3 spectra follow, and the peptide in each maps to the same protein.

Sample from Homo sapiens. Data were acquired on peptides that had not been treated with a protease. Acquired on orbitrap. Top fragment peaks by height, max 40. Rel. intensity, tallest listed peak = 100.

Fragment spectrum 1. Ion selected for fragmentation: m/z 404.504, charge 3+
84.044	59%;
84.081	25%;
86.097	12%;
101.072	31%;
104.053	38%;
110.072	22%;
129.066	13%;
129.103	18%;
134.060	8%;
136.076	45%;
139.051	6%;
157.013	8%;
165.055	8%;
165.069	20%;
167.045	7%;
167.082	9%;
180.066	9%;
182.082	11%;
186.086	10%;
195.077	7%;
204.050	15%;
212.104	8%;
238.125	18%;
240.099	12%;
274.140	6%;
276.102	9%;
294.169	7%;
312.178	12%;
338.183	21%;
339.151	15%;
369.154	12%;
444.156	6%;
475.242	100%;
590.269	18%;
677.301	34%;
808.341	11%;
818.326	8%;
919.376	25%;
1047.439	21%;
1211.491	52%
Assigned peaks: y1 +Y = 182.082, y2 +R = 338.183, y3 +H = 475.242, y3^2 = 238.125, y4 +D = 590.269, y5 +S = 677.301, y5^2 = 339.151, y6 +M = 808.341, b2 +M(+15.99)Q = 276.102, y7-NH3 = 919.376, y8-NH3 = 1047.439, b2-CH4SO = 212.104, precursor = 1211.491, HR internal = 294.169, immonium Q-NH3 = 84.044, immonium Q = 101.072, immonium M = 104.053, immonium H = 110.072, immonium Y = 136.076
First choice: M(+15.99)QQMSDHRY (prob. 99%)

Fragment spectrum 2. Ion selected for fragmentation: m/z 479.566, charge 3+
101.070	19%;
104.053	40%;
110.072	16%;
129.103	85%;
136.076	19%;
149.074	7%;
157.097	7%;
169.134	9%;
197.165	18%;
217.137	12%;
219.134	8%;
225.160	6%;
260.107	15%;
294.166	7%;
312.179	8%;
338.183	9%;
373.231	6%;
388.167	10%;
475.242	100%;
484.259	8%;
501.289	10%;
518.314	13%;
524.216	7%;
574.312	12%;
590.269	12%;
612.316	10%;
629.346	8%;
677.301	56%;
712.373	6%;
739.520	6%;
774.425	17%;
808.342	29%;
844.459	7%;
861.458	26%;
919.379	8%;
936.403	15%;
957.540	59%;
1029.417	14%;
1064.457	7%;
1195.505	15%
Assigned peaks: y2 +RY = 338.183, y3 +H = 475.242, y4 +D = 590.269, y5 +S = 677.301, y6 +M = 808.342, y7 +Q = 936.403, y8 +Q = 1064.457, y9 +M = 1195.505, b3 +KIM = 373.231, b4 +Q = 501.289, b5 +Q = 629.346, y7-NH3 = 919.379, y8-NH3^2 = 524.216, b2-NH3 = 225.160, b4-NH3 = 484.259, b5-NH3 = 612.316, MQ internal = 260.107, HR internal = 294.166, MQQ internal = 388.167, immonium Q = 101.070, immonium M = 104.053, immonium H = 110.072, immonium Y = 136.076
First choice: KIMQQMSDHRY (prob. 99%)

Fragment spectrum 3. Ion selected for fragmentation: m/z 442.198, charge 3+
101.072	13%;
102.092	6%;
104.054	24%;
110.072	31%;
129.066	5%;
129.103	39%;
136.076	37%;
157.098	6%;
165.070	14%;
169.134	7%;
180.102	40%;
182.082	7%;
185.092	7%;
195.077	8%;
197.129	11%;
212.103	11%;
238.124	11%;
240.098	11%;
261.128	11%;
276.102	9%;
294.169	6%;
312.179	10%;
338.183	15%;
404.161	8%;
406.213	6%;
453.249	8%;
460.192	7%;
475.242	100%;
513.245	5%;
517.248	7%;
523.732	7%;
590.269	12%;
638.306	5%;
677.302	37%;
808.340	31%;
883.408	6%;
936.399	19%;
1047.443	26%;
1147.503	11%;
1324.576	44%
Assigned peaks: y1 +Y = 182.082, y2 +R = 338.183, y3 +H = 475.242, y3^2 = 238.124, y4 +D = 590.269, y5 +S = 677.302, y6 +M = 808.340, y7 +Q = 936.399, b2 +IM(+15.99) = 261.128, b4 +QQ = 517.248, y7-NH3^2 = 460.192, y8-NH3 = 1047.443, y8-H2O^2 = 523.732, y9-CH4SO = 1147.503, b2-CH4SO = 197.129, b4-CH4SO = 453.249, precursor = 1324.576, M(+15.99)Q internal = 276.102, HR internal = 294.169, M(+15.99)QQ internal = 404.161, immonium Q = 101.072, immonium M = 104.054, immonium H = 110.072, immonium Y = 136.076
First choice: IM(+15.99)QQMSDHRY (prob. 99%)

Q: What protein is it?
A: N(G),N(G)-dimethylarginine dimethylaminohydrolase 1 (DDAH1, O94760).

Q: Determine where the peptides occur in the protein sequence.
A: KIMQQMSDHRY (199-209), IMQQMSDHRY (200-209), MQQMSDHRY (201-209).

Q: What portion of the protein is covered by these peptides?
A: 4% of the protein: 11 of 285 residues.